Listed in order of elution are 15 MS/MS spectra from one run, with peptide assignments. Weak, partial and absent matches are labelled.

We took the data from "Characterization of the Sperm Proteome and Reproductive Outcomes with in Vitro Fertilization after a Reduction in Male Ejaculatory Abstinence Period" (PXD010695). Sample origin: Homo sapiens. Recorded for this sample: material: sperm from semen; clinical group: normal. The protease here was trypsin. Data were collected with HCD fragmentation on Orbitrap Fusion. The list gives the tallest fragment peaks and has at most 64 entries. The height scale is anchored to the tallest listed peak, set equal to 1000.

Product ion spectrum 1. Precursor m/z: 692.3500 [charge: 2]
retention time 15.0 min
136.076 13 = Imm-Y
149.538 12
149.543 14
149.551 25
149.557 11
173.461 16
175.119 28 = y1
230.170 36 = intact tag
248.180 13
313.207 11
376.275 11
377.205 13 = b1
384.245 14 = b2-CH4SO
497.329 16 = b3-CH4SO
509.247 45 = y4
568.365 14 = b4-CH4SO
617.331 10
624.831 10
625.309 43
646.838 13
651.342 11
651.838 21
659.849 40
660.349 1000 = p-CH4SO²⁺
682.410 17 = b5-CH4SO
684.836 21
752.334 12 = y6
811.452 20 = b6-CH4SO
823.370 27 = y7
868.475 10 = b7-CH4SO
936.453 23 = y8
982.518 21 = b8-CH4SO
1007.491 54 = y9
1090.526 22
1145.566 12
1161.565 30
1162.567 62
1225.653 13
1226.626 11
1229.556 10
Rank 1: [TMT6plex]-M[Oxidation]ALANEGNYR (very likely, 90%)
Mods: a TMT 6/10/11-plex tag on the N-terminus and oxidation on M1
Intensity explained: 75%
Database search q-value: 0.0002
Protein match: Glutamine-dependent NAD(+) synthetase (NADSYN1, Q6IA69)
Position in protein: 115-124
Neutral mass: 1382.685 Da
Order not shown by the fragments: N5-E6, G7-Y9

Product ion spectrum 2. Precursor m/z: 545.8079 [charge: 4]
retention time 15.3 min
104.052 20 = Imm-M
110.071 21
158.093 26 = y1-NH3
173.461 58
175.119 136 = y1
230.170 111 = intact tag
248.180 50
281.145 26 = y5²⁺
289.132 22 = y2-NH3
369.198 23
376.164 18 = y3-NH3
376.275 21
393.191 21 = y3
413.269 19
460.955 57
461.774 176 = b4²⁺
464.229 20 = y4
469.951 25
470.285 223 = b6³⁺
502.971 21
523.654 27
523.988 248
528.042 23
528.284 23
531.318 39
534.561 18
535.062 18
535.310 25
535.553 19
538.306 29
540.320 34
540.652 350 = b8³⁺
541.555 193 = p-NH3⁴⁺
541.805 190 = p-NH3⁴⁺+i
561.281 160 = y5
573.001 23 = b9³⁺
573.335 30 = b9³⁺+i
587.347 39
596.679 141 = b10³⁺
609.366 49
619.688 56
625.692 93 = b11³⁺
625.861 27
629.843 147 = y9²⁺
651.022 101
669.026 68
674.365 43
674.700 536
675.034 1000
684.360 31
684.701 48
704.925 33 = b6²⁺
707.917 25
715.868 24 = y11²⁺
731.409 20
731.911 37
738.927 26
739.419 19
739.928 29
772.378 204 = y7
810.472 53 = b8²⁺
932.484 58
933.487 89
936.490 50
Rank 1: [TMT6plex]-YK[TMT6plex]GDK[TMT6plex]EPNPASMR (near certain, 99%)
Mods: a TMT 6/10/11-plex tag on the N-terminus, a TMT 6/10/11-plex tag on K2 and a TMT 6/10/11-plex tag on K5
Intensity explained: 44%
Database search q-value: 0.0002
Protein match: Ral GTPase-activating protein subunit beta (RALGAPB, Q86X10)
Position in protein: 882-894
Neutral mass: 2179.202 Da
Order not shown by the fragments: Y1-K2, G3-D4, K5-E6, P7-N8

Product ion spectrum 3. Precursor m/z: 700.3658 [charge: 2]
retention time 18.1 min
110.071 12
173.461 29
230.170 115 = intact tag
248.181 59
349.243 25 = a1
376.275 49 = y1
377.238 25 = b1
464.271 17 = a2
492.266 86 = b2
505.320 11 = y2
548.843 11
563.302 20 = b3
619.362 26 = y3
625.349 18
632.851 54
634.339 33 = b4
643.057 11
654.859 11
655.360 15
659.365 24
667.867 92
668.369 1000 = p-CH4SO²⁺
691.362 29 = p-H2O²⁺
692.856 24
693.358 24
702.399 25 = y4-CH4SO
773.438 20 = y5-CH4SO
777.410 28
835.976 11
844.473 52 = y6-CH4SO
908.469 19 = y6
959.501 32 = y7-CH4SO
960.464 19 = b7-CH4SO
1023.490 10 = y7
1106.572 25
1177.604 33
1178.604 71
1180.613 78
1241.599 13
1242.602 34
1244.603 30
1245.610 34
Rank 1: [TMT6plex]-FDAAM[Oxidation]NEK[TMT6plex] (very likely, 90%)
Mods: a TMT 6/10/11-plex tag on the N-terminus, oxidation on M5 and a TMT 6/10/11-plex tag on K8
Intensity explained: 69%
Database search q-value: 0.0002
Protein match: Dynein axonemal heavy chain 8 (DNAH8, Q96JB1)
Position in protein: 3329-3336
Neutral mass: 1398.717 Da
Order not shown by the fragments: none

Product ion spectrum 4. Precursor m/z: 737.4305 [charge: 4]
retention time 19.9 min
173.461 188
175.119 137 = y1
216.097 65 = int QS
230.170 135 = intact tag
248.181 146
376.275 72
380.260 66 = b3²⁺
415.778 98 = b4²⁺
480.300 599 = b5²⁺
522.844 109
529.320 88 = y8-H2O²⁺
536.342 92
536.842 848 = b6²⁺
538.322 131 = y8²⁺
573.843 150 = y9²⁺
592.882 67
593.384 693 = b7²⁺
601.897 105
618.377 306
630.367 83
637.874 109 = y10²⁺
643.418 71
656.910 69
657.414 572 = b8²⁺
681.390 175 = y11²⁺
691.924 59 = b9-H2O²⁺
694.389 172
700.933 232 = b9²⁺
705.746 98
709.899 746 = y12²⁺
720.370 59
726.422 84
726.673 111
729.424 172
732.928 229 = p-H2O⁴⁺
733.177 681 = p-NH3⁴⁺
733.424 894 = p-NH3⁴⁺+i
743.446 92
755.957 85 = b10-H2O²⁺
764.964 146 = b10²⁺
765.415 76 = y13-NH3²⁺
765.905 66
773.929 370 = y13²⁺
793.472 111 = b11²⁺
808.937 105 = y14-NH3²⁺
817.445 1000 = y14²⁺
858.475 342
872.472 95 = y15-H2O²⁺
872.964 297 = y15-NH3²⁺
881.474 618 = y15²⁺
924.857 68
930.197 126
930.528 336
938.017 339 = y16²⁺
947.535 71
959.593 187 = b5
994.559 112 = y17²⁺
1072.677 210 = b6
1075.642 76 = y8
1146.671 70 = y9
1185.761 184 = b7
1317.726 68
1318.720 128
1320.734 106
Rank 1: [TMT6plex]-K[TMT6plex]TAAELLQSQGSQAGGSQTLK[TMT6plex]R (near certain, 99%)
Mods: a TMT 6/10/11-plex tag on the N-terminus, a TMT 6/10/11-plex tag on K1 and a TMT 6/10/11-plex tag on K21
Intensity explained: 76%
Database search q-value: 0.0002
Protein match: Septin-6 (SEPTIN6, Q14141)
Position in protein: 400-421
Neutral mass: 2945.693 Da
Order not shown by the fragments: K1-A3, G15-K21

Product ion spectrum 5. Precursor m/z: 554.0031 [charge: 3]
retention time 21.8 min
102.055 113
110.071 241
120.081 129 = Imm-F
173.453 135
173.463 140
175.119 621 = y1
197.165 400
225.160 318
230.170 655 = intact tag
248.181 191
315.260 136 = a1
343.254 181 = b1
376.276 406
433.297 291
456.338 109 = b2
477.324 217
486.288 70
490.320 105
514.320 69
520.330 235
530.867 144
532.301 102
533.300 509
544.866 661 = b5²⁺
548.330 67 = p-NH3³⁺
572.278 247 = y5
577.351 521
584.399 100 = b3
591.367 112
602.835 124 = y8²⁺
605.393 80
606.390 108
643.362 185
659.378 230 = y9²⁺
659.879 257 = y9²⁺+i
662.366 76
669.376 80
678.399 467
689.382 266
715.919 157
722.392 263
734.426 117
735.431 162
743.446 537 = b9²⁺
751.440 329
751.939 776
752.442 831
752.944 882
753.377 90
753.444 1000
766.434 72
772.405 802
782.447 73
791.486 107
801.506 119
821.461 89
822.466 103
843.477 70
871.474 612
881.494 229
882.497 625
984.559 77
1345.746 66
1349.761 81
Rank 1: [TMT6plex]-IIQFK[TMT6plex]PGQDR (near certain, 98%)
Mods: a TMT 6/10/11-plex tag on the N-terminus and a TMT 6/10/11-plex tag on K5
Intensity explained: 23%
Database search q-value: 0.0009
Protein match: Glucosamine-6-phosphate deaminase 2 (GNPDA2, Q8TDQ7)
Position in protein: 24-33
Neutral mass: 1658.987 Da
Order not shown by the fragments: F4-K5, P6-D9

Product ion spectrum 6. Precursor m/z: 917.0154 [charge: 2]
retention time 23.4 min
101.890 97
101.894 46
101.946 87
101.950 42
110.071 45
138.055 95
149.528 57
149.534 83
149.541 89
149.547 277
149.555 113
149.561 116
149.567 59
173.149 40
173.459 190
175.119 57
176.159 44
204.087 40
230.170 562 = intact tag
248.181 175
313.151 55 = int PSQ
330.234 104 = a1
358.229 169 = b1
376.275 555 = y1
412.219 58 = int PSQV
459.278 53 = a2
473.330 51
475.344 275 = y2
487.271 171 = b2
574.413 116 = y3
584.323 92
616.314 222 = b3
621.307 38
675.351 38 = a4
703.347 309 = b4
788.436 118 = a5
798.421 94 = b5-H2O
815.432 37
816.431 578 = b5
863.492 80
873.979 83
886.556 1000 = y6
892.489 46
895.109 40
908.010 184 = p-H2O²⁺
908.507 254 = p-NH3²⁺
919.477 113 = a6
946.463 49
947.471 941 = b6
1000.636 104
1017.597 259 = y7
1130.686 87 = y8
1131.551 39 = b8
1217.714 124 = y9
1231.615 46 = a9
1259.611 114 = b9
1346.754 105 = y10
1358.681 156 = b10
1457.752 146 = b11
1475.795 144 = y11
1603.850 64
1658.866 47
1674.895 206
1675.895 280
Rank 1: [TMT6plex]-QEESLMPSQVVK[TMT6plex] (near certain, 99%)
Mods: a TMT 6/10/11-plex tag on the N-terminus and a TMT 6/10/11-plex tag on K12
Intensity explained: 71%
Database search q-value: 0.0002
Protein match: EH domain-containing protein 1 (EHD1, Q9H4M9)
Position in protein: 399-410
Neutral mass: 1832.016 Da
Order not shown by the fragments: P7-S8

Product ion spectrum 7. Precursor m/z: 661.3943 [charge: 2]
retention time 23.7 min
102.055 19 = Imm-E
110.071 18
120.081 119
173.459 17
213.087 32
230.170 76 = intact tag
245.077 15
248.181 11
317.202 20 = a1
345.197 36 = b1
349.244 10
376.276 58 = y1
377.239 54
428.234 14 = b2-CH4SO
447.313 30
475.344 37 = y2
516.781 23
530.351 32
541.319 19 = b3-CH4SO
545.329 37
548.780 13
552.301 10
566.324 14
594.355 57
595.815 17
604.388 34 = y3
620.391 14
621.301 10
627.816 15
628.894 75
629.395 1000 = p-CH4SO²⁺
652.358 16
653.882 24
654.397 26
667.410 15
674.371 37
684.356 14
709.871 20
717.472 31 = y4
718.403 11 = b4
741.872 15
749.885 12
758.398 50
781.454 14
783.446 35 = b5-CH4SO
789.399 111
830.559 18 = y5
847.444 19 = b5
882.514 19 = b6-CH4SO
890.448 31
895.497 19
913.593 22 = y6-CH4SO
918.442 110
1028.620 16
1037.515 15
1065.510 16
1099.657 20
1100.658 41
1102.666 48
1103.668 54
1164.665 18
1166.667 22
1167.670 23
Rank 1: [TMT6plex]-DM[Oxidation]LLEVK[TMT6plex] (very likely, 90%)
Mods: a TMT 6/10/11-plex tag on the N-terminus, oxidation on M2 and a TMT 6/10/11-plex tag on K7
Intensity explained: 51%
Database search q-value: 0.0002
Protein match: Hexokinase-1 (HK1, P19367)
Position in protein: 482-488
Neutral mass: 1320.774 Da
Order not shown by the fragments: none

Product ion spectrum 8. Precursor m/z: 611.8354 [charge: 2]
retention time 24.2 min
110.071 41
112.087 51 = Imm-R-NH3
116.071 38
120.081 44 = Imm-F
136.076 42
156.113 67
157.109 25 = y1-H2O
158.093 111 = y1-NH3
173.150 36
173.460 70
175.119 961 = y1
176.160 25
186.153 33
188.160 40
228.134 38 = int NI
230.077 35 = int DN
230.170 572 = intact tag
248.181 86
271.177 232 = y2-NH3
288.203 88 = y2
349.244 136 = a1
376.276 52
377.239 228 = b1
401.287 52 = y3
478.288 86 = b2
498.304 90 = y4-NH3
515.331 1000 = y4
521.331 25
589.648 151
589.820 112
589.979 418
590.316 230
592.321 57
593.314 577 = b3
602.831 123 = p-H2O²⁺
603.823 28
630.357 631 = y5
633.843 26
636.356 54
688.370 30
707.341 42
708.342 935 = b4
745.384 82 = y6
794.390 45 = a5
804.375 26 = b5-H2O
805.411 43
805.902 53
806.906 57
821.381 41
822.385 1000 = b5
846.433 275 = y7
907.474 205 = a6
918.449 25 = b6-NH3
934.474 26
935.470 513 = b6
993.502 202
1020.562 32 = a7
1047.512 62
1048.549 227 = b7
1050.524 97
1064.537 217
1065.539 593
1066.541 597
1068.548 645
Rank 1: [TMT6plex]-FTDDNILR (near certain, 99%)
Mods: a TMT 6/10/11-plex tag on the N-terminus
Intensity explained: 66%
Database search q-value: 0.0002
Protein match: Tektin-3 (TEKT3, Q9BXF9)
Position in protein: 303-310
Neutral mass: 1221.656 Da
Order not shown by the fragments: none

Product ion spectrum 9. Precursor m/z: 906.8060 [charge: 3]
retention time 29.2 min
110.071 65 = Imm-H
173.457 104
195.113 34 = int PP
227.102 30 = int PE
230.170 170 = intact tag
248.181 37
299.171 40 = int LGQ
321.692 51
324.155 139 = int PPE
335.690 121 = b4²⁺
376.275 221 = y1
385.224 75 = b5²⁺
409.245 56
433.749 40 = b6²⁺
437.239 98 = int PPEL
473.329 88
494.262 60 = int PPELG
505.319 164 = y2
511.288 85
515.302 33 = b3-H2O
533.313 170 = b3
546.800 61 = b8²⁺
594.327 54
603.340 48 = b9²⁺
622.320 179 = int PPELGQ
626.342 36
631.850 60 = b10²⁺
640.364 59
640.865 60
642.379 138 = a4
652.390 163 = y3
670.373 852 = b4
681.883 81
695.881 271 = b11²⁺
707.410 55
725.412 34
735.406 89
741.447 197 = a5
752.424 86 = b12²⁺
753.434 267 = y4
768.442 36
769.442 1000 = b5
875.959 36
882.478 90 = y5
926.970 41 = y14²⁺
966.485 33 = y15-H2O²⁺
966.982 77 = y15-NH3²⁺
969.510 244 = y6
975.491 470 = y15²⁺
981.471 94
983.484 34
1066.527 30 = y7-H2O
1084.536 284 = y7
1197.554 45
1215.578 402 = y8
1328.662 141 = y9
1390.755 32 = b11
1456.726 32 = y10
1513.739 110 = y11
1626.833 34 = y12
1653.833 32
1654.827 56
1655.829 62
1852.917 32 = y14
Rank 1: [TMT6plex]-TTTHVPPELGQIMDSETFEK[TMT6plex] (near certain, 99%)
Mods: a TMT 6/10/11-plex tag on the N-terminus and a TMT 6/10/11-plex tag on K20
Intensity explained: 84%
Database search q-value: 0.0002
Protein match: CAAX prenyl protease 1 homolog (ZMPSTE24, O75844)
Position in protein: 47-66
Neutral mass: 2717.396 Da
Order not shown by the fragments: T1-T3, P7-E8

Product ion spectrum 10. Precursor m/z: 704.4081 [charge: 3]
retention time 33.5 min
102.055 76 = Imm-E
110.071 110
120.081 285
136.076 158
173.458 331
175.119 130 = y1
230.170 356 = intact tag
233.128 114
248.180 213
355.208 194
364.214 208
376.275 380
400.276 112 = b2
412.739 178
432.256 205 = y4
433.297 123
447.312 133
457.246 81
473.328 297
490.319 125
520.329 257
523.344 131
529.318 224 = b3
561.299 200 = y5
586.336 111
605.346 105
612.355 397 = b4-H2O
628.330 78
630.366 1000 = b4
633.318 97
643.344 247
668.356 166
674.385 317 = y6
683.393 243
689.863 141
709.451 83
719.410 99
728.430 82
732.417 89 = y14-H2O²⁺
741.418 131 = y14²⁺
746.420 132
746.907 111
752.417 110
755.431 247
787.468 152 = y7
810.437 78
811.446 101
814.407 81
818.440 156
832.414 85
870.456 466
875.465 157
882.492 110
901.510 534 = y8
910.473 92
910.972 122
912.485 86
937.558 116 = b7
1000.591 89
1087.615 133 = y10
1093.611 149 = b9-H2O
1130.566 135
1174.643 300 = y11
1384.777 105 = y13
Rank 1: [TMT6plex]-AVETPPLSSVNLLEGLSR (very likely, 90%)
Mods: a TMT 6/10/11-plex tag on the N-terminus
Intensity explained: 40%
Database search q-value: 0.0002
Protein match: GTPase-activating protein and VPS9 domain-containing protein 1 (GAPVD1, Q14C86)
Position in protein: 387-404
Neutral mass: 2110.202 Da
Order not shown by the fragments: A1-V2, P6-L7, S9-V10, G15-S17

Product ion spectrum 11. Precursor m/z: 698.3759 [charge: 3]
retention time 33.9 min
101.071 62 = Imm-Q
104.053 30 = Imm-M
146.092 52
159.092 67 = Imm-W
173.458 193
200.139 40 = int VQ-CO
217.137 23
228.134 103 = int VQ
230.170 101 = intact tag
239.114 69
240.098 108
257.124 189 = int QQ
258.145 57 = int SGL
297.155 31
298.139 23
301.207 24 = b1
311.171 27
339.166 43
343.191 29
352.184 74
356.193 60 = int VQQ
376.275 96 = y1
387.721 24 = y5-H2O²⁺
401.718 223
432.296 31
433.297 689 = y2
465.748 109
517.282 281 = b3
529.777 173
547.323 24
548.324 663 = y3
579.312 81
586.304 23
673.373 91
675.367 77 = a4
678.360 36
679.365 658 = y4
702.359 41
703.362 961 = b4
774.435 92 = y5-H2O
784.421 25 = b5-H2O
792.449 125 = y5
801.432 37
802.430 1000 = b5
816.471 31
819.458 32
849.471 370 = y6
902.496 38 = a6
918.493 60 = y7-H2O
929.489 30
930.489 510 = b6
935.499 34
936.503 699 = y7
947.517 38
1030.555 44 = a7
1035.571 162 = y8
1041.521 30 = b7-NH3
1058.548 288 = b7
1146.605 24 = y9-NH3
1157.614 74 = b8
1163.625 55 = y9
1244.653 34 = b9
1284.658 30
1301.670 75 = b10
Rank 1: [TMT6plex]-ASEWVQQVSGLMDGK[TMT6plex] (near certain, 99%)
Mods: a TMT 6/10/11-plex tag on the N-terminus and a TMT 6/10/11-plex tag on K15
Intensity explained: 82%
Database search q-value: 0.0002
Protein match: Alanine--tRNA ligase, cytoplasmic (AARS1, P49588)
Position in protein: 916-930
Neutral mass: 2092.106 Da
Order not shown by the fragments: S2-E3

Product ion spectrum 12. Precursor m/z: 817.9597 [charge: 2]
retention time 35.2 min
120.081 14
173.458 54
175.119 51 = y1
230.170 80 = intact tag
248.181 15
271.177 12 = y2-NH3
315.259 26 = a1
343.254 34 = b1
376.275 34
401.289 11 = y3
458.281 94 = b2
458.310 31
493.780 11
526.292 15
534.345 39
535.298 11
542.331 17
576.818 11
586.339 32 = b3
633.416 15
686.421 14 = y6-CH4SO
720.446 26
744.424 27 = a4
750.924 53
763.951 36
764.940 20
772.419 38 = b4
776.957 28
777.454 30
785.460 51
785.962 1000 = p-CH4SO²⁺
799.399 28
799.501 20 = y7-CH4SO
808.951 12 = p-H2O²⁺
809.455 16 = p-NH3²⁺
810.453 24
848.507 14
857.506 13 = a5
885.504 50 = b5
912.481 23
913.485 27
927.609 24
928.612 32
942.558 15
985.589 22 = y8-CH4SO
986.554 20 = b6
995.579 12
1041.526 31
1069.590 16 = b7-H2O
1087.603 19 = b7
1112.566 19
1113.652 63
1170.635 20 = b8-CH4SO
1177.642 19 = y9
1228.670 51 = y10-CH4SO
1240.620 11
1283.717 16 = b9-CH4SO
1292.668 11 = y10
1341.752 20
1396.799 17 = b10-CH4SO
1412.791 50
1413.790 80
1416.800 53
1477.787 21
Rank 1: [TMT6plex]-LDQWLTTM[Oxidation]LLR (near certain, 99%)
Mods: a TMT 6/10/11-plex tag on the N-terminus and oxidation on M8
Intensity explained: 62%
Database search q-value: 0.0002
Neutral mass: 1633.905 Da
Order not shown by the fragments: none

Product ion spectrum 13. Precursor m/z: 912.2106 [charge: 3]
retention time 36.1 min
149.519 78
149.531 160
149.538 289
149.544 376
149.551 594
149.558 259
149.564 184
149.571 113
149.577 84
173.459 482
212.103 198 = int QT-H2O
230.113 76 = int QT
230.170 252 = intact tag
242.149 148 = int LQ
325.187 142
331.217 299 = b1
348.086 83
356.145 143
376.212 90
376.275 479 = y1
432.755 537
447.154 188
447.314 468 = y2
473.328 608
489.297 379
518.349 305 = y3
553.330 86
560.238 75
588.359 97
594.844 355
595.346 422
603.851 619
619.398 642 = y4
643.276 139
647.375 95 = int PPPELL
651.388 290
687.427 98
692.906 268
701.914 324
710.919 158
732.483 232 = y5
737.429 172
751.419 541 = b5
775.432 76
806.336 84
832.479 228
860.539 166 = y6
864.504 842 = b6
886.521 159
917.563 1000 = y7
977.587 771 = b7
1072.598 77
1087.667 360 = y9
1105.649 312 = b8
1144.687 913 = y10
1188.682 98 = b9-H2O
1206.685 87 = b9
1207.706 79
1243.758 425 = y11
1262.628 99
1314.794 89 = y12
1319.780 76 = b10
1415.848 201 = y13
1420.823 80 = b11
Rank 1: [TMT6plex]-TPPPELLQTLTAVGGIGQLTAAK[TMT6plex] (near certain, 99%)
Mods: a TMT 6/10/11-plex tag on the N-terminus and a TMT 6/10/11-plex tag on K23
Intensity explained: 51%
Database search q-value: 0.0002
Protein match: Huntingtin (HTT, P42858)
Position in protein: 386-408
Neutral mass: 2733.610 Da
Order not shown by the fragments: P2-E5, G15-I16

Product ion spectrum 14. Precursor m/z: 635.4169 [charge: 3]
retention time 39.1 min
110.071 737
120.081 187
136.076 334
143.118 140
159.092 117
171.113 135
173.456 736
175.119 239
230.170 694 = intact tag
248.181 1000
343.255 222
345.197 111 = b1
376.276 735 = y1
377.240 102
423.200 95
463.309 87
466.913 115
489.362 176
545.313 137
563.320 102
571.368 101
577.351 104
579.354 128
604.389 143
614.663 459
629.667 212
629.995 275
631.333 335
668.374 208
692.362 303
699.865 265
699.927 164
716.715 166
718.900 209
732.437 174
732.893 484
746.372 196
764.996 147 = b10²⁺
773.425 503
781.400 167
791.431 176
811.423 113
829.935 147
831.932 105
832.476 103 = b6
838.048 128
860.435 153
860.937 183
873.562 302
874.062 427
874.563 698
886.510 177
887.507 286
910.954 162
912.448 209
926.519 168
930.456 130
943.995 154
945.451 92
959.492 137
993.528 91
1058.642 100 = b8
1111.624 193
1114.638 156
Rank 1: [TMT6plex]-DTTIATILLK[TMT6plex]K[TMT6plex] (toss-up, 50%) or [TMT6plex]-LEK[TMT6plex]K[TMT6plex]NDLK[TMT6plex] (long shot, 10%)
Different peptides fit this precursor.
Neutral mass: 1903.229 Da

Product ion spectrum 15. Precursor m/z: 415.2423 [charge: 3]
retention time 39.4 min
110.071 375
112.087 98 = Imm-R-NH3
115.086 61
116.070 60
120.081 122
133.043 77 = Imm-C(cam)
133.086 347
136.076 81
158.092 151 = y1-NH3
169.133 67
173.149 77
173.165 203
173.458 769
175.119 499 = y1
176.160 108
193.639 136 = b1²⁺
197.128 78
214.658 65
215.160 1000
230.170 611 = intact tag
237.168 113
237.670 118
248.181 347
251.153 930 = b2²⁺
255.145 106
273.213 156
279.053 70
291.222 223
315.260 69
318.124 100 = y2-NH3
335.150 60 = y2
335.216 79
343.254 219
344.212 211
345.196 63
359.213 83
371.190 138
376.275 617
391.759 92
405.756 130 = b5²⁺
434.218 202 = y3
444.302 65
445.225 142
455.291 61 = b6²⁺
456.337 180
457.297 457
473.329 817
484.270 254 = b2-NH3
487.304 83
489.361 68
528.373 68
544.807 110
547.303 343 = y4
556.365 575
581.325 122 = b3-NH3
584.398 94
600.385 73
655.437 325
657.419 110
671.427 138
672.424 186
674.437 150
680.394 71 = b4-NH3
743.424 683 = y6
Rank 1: [TMT6plex]-RDPVLVC[Carbamidomethyl]R (near certain, 99%)
Mods: a TMT 6/10/11-plex tag on the N-terminus and carbamidomethylation on C7
Intensity explained: 32%
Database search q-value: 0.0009
Protein match: Protein-glutamine gamma-glutamyltransferase 4 (TGM4, P49221)
Position in protein: 207-214
Neutral mass: 1242.705 Da
Order not shown by the fragments: P3-V4